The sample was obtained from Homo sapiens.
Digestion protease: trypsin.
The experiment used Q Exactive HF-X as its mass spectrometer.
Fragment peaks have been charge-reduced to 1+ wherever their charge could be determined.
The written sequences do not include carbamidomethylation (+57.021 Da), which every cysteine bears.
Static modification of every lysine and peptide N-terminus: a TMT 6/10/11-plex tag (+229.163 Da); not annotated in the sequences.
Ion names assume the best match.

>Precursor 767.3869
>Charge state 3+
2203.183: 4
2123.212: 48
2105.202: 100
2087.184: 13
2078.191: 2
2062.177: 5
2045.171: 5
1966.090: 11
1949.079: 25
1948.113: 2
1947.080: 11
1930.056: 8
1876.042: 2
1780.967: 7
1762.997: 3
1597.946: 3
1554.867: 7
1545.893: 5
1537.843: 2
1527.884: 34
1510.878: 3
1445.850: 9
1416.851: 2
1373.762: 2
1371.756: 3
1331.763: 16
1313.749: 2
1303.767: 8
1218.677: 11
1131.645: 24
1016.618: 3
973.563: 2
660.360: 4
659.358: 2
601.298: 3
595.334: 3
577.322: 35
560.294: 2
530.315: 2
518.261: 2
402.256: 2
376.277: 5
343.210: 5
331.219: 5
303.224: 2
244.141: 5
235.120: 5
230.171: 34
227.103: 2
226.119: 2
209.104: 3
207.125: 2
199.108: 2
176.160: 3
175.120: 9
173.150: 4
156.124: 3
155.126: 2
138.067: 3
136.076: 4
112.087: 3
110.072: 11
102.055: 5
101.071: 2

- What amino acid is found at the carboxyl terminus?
  Arginine [R].

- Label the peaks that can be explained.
  y(1) +R 175.120
b(1) +T 331.219
b(2) +A 402.256
b(3) +Q 530.315
b(4) +E 659.358
b(5) +K 1016.618
b(6) +D 1131.645
b(7) +S 1218.677
b(8) +L 1331.763
y(2)-H3PO4 244.141
y(3)-H3PO4 343.210
y(5)-H3PO4 577.322
b(8)-H2O 1313.749
b(10)-H3PO4 1527.884
a(1) 303.224
a(8) 1303.767
Q immonium 101.071
E immonium 102.055
H immonium 110.072
R-NH3 immonium 112.087
whole tag 230.171

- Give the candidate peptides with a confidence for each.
  TAQEKDSLIT[+79.9663]PHVS[+79.9663]R
Probability: 99%
Other contenders: none close

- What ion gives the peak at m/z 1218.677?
  Identity of m/z 1218.677: b(7) - the first 7 residues (TAQEKDS), charge 1+.